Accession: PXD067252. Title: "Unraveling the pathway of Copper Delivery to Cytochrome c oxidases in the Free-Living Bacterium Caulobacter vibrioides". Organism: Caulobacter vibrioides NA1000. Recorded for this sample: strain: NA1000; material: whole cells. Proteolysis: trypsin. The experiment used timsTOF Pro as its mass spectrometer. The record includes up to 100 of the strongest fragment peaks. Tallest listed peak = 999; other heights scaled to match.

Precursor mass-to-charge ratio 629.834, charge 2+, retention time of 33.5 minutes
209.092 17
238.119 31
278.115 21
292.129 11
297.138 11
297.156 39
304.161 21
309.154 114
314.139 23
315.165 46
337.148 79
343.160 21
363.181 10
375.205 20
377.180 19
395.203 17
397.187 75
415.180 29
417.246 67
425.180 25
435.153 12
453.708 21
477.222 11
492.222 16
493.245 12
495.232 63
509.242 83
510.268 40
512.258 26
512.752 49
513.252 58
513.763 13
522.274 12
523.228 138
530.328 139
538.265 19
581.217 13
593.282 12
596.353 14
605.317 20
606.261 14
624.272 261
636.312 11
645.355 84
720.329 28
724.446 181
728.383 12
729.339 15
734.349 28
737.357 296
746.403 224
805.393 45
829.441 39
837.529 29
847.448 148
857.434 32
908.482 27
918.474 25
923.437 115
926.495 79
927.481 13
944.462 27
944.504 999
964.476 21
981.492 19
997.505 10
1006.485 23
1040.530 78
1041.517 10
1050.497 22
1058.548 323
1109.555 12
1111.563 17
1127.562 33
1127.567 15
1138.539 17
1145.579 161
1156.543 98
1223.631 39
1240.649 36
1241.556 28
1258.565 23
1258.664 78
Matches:
* ISNPTTDLLER | 0.99
Mods: none; Monoisotopic mass: 1257.6565 Da; Explained intensity: 49%; Bonds covered: 9 of 10; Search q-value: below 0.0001; Protein match: L-methionine gamma-lyase (CCNA_03271, A0A0H3CCV9); Location: 60-70; Precursor neutral mass: 1257.653 Da; Residues whose order the peaks leave open: E10-R11
Annotated peaks: 304.161 y2 | 417.246 y3 | 530.328 y4 | 645.355 y5 | 746.403 y6 | 847.448 y7 | 944.504 y8 | 1058.548 y9 | 1145.579 y10 | 315.165 b3 | 729.339 b7 | 829.441 y7-H2O | 926.495 y8-H2O | 927.481 y8-NH3 | 1040.530 y9-H2O | 1041.517 y9-NH3 | 1127.567 y10-H2O | 297.156 b3-H2O | 1258.664 prec | 415.180 internal PTTD